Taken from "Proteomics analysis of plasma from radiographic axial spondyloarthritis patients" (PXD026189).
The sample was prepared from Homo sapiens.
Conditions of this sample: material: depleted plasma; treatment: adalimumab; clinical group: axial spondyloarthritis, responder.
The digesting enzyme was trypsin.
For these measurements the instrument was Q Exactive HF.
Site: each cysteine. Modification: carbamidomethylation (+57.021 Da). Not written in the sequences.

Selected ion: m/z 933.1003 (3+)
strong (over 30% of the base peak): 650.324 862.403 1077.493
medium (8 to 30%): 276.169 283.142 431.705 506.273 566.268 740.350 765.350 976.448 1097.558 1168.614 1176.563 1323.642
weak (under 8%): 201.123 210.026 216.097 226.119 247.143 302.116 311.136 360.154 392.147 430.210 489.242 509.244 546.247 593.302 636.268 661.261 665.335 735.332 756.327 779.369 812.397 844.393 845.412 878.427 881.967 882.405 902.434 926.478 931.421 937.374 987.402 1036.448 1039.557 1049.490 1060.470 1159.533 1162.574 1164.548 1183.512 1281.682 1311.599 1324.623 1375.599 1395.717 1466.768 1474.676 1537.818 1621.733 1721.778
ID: YFKPGM(ox)PFDLM(diox)VFVTNPDGSPAYR
How sure: 55%
Could also be: YFKP(ox)GMPFDLM(diox)VFVTNPDGSPAYR, 30%
Same sequence; the site is what is uncertain.
Source protein: Complement C3 (C3, P01024)
Assignments (first sequence):
- internal VT, 201.123
- internal TN, 216.097
- internal VF, 247.143
- internal FK, 276.169
- a2, 283.142
- internal PGM(ox), 302.116
- b2, 311.136
- internal PFD, 360.154
- internal DLM(diox), 392.147
- internal KPGM(ox), 430.210
- y8++, 431.705
- y4-NH3, 489.242
- y4, 506.273
- internal M(diox)VFV, 509.244
- b5, 593.302
- internal PFDLM(diox), 636.268
- y6, 650.324
- internal PGM(ox)PFD, 661.261
- internal PFDLM(diox)V, 735.332
- b6, 740.350
- y7, 765.350
- y8-H2O, 844.393
- y8, 862.403
- b15-H2O++, 902.434
- y9, 976.448
- y10-NH3, 1060.470
- y10, 1077.493
- y11-NH3, 1159.533
- y11, 1176.563
- b11-CH4SO, 1311.599
- y12, 1323.642
- b11, 1375.599
- b12, 1474.676
- b13, 1621.733